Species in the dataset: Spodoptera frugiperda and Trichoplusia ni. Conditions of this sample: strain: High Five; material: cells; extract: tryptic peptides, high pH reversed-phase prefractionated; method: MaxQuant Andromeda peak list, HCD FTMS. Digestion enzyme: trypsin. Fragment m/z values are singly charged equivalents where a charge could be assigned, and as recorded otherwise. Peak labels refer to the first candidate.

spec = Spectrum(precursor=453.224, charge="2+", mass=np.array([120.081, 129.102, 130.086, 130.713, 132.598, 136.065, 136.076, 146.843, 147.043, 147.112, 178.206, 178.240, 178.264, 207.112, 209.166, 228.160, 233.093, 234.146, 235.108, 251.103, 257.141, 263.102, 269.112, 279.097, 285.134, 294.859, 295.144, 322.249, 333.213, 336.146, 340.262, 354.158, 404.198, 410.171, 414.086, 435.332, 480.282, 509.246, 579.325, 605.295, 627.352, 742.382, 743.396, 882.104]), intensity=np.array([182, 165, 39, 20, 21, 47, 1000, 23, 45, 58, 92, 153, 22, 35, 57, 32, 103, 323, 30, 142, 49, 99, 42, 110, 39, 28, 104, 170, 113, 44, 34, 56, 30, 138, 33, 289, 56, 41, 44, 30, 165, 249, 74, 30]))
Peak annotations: 147.112 (y1) | 234.146 (y2) | 333.213 (y3) | 480.282 (y4) | 627.352 (y5) | 742.382 (y6) | 279.097 (b2) | 129.102 (y1-18) | 130.086 (y1-17) | 251.103 (a2) | 235.108 (int. DF-28) | 263.102 (int. DF) | 295.144 (int. FF) | 410.171 (int. DFF) | 120.081 (F immonium) | 136.076 (Y immonium)
Peptide candidates:
  YDFFVSK (99%)
Mods: none
Monoisotopic mass: 904.4331 Da
Backbone bonds with an ion: 6 of 6
Precursor neutral mass: 904.433 Da